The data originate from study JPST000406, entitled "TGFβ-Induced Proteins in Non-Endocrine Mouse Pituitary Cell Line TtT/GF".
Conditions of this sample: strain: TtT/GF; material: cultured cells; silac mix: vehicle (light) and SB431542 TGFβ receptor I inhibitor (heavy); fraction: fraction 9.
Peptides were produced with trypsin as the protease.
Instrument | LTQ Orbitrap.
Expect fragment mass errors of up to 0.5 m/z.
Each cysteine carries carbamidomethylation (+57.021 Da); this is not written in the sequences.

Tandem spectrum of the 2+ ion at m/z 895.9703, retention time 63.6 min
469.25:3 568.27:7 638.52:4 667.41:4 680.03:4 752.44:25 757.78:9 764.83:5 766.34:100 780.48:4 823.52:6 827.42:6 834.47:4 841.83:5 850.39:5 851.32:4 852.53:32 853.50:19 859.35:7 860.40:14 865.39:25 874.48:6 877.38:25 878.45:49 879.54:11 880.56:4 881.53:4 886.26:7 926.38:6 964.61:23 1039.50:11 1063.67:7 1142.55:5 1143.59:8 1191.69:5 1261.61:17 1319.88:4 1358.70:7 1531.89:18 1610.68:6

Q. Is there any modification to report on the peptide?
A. Yes (a heavy SILAC label on R15).

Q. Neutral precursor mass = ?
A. Using (m/z − 1.00728) × 2, the mass is 1789.926 Da.

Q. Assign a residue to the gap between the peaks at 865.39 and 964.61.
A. gap=99.22; residue=valine (V); residue mass=99.07

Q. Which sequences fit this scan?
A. MQPDQQVVINCAIIR(+6) (99%)

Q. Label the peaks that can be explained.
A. 638.52: y5, 752.44: y6, 766.34: y13^2, 827.42: b7, 865.39: y7, 926.38: b8, 964.61: y8, 1039.50: b9, 1063.67: y9, 1191.69: y10, 1319.88: y11, 1531.89: y13, 1610.68: b14

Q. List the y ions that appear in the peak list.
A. y5, y6, y7, y8, y9, y10, y11 and y13.

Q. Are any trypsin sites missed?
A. None present.

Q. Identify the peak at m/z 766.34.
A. The ion at m/z 766.34 is y13^2, corresponding to the last 13 residues (PDQQVVINCAIIR), charge 2+.